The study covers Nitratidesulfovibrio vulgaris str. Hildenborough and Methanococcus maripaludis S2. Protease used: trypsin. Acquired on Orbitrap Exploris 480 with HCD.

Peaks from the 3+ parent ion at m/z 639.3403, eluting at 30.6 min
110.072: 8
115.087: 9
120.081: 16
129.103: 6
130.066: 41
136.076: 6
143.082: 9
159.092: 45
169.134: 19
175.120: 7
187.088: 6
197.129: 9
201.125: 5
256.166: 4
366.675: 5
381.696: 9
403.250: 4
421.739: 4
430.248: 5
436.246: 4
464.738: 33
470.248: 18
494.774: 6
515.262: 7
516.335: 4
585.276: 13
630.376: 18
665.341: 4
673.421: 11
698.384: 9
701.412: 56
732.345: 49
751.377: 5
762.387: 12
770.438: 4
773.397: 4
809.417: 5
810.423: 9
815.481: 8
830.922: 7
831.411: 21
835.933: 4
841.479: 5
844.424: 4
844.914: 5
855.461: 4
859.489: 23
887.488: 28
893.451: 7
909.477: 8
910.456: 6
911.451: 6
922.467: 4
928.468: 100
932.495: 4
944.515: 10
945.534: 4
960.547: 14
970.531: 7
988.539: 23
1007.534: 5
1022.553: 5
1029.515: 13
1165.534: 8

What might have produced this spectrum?
RVFINAWTPVFDTHGR
Posterior probability: 99%

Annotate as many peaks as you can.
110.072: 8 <Imm-H>
115.087: 9 <?>
120.081: 16 <Imm-F>
129.103: 6 <?>
130.066: 41 <?>
136.076: 6 <?>
143.082: 9 <?>
159.092: 45 <Imm-W>
169.134: 19 <int(PV-28)>
175.120: 7 <y1>
187.088: 6 <?>
197.129: 9 <int(PV)>
201.125: 5 <?>
256.166: 4 <?>
366.675: 5 <y6^2>
381.696: 9 <?>
403.250: 4 <b3>
421.739: 4 <?>
430.248: 5 <?>
436.246: 4 <?>
464.738: 33 <y8^2>
470.248: 18 <y4>
494.774: 6 <b8^2>
515.262: 7 <y9^2>
516.335: 4 <b4>
585.276: 13 <y5>
630.376: 18 <b5>
665.341: 4 <?>
673.421: 11 <a6>
698.384: 9 <?>
701.412: 56 <b6>
732.345: 49 <y6>
751.377: 5 <?>
762.387: 12 <?>
770.438: 4 <?>
773.397: 4 <?>
809.417: 5 <?>
810.423: 9 <?>
815.481: 8 <?>
830.922: 7 <y14^2>
831.411: 21 <y7>
835.933: 4 <?>
841.479: 5 <?>
844.424: 4 <?>
844.914: 5 <?>
855.461: 4 <?>
859.489: 23 <?>
887.488: 28 <b7>
893.451: 7 <?>
909.477: 8 <?>
910.456: 6 <y8-18>
911.451: 6 <y8-18 13C>
922.467: 4 <?>
928.468: 100 <y8>
932.495: 4 <?>
944.515: 10 <?>
945.534: 4 <?>
960.547: 14 <a8>
970.531: 7 <b8-18>
988.539: 23 <b8>
1007.534: 5 <?>
1022.553: 5 <?>
1029.515: 13 <y9>
1165.534: 8 <?>

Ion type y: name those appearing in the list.
y1, y4, y5, y6, y7, y8, y9 and y14.